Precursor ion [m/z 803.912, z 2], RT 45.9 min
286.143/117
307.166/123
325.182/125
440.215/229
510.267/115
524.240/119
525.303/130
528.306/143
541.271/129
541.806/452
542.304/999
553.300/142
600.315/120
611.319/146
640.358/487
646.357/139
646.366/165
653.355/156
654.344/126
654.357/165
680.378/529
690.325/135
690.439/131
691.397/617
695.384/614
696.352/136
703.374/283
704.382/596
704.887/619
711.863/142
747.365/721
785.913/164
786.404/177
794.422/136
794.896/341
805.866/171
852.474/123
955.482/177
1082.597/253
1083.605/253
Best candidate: IPNDLTSYVSDNLR
Probability: 90%
Next best: -
Formula: C69H111N19O25
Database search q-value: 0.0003
Neutral mass: 1605.809 Da
Residues the ladder does not order: P2-N3, S7-Y8, V9-R14
Matched peaks: 703.374 y(6), 747.365 y(13)++, 325.182 b(3), 440.215 b(4), 553.300 b(5), 654.344 b(6), 690.325 y(12)-NH3++, 525.303 a(5), 794.896 parent-H2O++

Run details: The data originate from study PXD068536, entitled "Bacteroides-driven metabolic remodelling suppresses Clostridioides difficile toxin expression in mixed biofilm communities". The sample originates from Phocaeicola dorei CL02T00C15. Conditions of this sample: strain: CL02T00C15; medium: SAB+ broth. Proteolytic enzyme: trypsin. The mass spectrometer used for acquisition was timsTOF Pro.